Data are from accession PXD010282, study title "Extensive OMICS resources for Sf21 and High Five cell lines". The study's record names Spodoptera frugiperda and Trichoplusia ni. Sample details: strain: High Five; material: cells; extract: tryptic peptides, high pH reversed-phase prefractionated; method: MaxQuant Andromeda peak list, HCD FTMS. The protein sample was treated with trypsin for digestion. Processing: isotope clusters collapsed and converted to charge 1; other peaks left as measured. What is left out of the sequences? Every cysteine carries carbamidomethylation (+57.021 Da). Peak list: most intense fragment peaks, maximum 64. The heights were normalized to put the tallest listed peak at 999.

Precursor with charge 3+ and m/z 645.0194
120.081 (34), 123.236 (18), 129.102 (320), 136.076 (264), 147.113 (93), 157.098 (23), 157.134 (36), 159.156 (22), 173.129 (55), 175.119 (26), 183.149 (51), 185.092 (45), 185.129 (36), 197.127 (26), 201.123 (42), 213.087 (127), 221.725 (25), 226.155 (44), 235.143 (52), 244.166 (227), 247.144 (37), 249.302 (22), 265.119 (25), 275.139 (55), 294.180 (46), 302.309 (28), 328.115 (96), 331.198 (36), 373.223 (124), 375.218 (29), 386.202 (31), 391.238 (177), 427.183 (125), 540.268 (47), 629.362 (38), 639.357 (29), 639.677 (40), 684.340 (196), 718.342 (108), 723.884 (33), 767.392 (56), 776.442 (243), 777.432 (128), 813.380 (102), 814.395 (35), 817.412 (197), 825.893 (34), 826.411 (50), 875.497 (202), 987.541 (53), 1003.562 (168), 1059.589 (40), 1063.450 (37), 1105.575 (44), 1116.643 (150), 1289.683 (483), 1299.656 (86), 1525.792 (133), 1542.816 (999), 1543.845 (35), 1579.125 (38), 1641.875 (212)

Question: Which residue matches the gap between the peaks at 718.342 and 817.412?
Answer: Measured gap 99.070 versus residue mass 99.068: a match to valine (V).

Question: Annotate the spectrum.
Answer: 147.113 y1 | 244.166 y2 | 629.362 y5 | 875.497 y7 | 1003.562 y8 | 1116.643 y9 | 1542.816 y13 | 1641.875 y14 | 391.238 b3 | 718.342 b6 | 817.412 b7 | 129.102 y1-H2O | 226.155 y2-H2O | 1525.792 y13-NH3 | 275.139 b2-NH3 | 373.223 b3-H2O | 185.092 int(PD-CO) | 197.127 int(VP) | 213.087 int(PD) | 247.144 int(VF) | 328.115 int(PDD) | 386.202 int(KQE) | 427.183 int(VPDD) | 540.268 int(PDDVL) | 120.081 F immonium | 136.076 Y immonium

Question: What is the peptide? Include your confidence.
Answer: KYVPDDVLQVFKQEPK (0.99)

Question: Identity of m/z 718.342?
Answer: m/z 718.342: b6, the first 6 residues (KYVPDD), charge 1+.

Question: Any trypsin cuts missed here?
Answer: Yes: after K1 and K12 (2 in all).